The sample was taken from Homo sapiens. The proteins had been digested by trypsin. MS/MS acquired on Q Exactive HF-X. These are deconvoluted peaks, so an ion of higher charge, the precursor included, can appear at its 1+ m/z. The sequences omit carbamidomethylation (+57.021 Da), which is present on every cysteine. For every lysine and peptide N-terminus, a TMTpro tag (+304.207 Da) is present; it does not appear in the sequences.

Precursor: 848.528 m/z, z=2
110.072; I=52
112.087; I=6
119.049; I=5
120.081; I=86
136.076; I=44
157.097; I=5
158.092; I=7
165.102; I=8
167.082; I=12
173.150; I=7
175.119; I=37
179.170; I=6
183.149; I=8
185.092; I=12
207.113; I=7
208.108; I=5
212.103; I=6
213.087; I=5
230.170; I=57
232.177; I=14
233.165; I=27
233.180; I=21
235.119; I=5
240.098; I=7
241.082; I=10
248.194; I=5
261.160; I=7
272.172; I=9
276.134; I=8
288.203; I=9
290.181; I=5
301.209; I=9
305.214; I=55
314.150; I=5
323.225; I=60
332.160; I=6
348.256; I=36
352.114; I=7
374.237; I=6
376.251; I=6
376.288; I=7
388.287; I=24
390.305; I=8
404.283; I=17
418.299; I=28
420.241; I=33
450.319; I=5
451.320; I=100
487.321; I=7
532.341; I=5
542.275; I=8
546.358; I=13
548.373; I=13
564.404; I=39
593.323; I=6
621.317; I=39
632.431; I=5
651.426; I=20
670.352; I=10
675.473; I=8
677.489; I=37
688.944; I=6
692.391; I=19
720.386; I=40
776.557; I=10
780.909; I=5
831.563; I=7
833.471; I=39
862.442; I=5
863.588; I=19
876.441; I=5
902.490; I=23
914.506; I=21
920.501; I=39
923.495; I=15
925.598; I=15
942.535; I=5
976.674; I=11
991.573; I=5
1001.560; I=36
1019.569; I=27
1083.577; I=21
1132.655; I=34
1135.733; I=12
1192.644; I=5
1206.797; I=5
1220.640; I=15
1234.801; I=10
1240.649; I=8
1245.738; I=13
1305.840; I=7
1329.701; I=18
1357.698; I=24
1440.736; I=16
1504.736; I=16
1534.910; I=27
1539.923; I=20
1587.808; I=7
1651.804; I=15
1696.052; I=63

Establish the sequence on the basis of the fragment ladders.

The precursor at m/z 848.528, charge 2+, has a neutral mass of 1695.041 Da.

y fragments, read from the C-terminus, starting with one water and one proton (19.018):
y1 451.320: +432.302 = K(+304.21)
y2 564.404: +113.084 = L/I
y3 677.489: +113.085 = L/I
y4 776.557: +99.068 = V
y5 863.588: +87.031 = S
y6 976.674: +113.086 = L/I
Gap between the last y ion and the whole peptide (MH+): 719.37 = unidentified residues

In the b series, reading runs from the N-terminus and begins at a proton (1.007):
b1 420.241: +419.234 = D with the terminal +304.21
b3 621.317: +201.076 = a mass that would fit N + S
b4 720.386: +99.069 = V
b5 833.471: +113.085 = L/I
b6 920.501: +87.030 = S
b7 1019.569: +99.068 = V
b8 1132.655: +113.086 = L/I
b9 1245.738: +113.083 = L/I
The whole peptide (MH+ - H2O) lies 432.30 above the last b ion, matching K(+304.21)

These steps get as far as D<gap 201.076>VLSVLLK, leaving the gaps open. L stands for leucine or isoleucine, which have the same mass.

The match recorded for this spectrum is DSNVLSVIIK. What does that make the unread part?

201.076 = SN (calculated 201.075)
Total: 1695.043 Da calculated, 1695.041 Da from the precursor.

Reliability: very high, 99%
Assignments: 451.320 y1+, 1696.052 p+, 305.214 cleaved tag, 720.386 b4+, 564.404 y2+, 833.471 b5+, 920.501 b6+, 621.317 b3+, 677.489 y3+, 1001.560 b7-H2O+, 1132.655 b8+, 420.241 b1+, 1019.569 b7+, 902.490 b6-H2O+, 863.588 y5+, 692.391 a4+, 1245.738 b9+, 976.674 y6+, 776.557 y4+, 593.323 a3+, 991.573 a7+